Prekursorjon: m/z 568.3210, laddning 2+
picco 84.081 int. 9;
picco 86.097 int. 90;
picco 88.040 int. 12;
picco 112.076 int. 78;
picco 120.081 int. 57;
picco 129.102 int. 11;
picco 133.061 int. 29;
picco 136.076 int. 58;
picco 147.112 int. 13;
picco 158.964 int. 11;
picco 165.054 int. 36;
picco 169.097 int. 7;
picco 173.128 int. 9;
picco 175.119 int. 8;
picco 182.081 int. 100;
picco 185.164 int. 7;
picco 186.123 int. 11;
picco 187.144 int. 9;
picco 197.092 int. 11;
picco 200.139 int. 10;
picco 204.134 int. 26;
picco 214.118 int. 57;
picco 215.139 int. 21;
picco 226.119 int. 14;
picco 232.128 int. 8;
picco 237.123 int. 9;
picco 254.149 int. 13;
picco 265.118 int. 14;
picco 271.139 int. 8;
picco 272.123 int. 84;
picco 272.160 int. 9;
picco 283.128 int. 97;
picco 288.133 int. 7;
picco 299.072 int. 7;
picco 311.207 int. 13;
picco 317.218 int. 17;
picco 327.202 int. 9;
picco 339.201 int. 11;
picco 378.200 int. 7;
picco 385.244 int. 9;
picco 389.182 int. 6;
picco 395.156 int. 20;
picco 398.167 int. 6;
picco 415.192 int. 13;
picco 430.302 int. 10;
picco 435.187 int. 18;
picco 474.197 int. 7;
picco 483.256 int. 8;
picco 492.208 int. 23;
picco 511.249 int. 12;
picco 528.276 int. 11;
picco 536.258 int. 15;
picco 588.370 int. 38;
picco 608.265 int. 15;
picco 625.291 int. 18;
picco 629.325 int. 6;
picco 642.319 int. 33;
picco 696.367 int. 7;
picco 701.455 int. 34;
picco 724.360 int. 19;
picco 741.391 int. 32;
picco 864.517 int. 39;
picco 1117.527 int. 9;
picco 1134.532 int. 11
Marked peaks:
y1 +K 147.112
y5 588.370
y7 +LY 864.517
b3 +AAE 272.123
y1-H2O 129.102
imm(K-NH3) 84.081
imm(L/I) 86.097
imm(Y) 136.076
Proposed sequence: AAELYKEALK
Estimated confidence: 50%
Not ruled out: AAEYLKEALK, 35%
The peaks leave doubt about the order of one residue pair.
Neutral mass: 1134.627 Da

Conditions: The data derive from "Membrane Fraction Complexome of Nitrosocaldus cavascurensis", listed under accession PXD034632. Origin (species): Candidatus Nitrosocaldus cavascurensis. Sample conditions: material: cell membrane fraction; medium: freshwater medium with 1 mM ammonium chloride and 1 mM pyruvate; setting: bioreactor batch culture at 68 °C, pH 7.0; extract: n-dodecyl-beta-D-maltoside solubilized membrane proteins, blue-native PAGE gel bands. The enzyme used for digestion was trypsin. Acquisition was done on Q Exactive HF. The peak lists were processed by MaxQuant, which moves fragments of known charge to their 1+ m/z.